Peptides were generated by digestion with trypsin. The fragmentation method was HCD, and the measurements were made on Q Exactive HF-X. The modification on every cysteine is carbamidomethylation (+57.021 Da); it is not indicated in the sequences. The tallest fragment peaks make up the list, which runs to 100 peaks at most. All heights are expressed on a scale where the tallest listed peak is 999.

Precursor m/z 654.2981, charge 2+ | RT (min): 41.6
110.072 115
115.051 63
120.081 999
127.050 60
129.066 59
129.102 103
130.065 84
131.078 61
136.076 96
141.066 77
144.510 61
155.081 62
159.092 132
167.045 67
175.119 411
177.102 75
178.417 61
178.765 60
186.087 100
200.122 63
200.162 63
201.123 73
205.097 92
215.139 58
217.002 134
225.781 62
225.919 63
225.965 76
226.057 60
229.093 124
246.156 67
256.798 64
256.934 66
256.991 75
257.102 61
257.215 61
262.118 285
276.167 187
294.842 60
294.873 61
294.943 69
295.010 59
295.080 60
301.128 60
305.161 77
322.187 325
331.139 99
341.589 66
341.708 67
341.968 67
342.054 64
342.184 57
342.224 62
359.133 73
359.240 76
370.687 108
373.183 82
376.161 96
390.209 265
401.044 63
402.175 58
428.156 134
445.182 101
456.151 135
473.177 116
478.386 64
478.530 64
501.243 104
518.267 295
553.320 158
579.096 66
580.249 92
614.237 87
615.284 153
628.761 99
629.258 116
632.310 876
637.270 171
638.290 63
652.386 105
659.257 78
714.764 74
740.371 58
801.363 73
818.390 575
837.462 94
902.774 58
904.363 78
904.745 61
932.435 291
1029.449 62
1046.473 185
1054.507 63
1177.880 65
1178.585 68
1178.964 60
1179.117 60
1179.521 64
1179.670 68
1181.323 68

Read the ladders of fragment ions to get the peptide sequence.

The precursor is at m/z 654.2981, its charge is 2+, and its neutral mass is 1306.582 Da.

y series, C-terminal end first, starting from the mass of water plus a proton (19.018):
y1 175.119: +156.101 = R
y2 276.167: +101.048 = T
y3 390.209: +114.042 = N
y4 518.267: +128.058 = Q
y5 632.310: +114.043 = N
y6 818.390: +186.080 = W
y7 932.435: +114.045 = N
y8 1046.473: +114.038 = N
Mass difference, last y ion to MH+: 261.12 = perhaps F + N (order unknown)

From the N-terminus, the b series, with one proton (1.007) as its origin:
b ion 115.051: +114.044 = possibly N, or G + G
b ion 262.118: +147.067 = F
b ion 376.161: +114.043 = N

Putting the steps together: [114.044]FNNWNQNTR. This is not a full sequence.

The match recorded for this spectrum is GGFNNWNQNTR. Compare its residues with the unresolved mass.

114.044 = GG (calculated 114.043)
The whole peptide comes to 1306.580 Da, against 1306.582 measured.

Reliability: firm
Explained peaks:
b2: 115.051
immonium F: 120.081
immonium W: 159.092
y1: 175.119
internal GF-CO: 177.102
internal GF: 205.097
internal NN: 229.093
b3: 262.118
y2: 276.167
internal NW: 301.128
b4-NH3: 359.133
y3-NH3: 373.183
b4: 376.161
y3: 390.209
b5-NH3: 473.177
y4-NH3: 501.243
y4: 518.267
y5-NH3: 615.284
y5: 632.310
b6-NH3: 659.257
y6-NH3: 801.363
y6: 818.390
y7: 932.435
y8-NH3: 1029.449
y8: 1046.473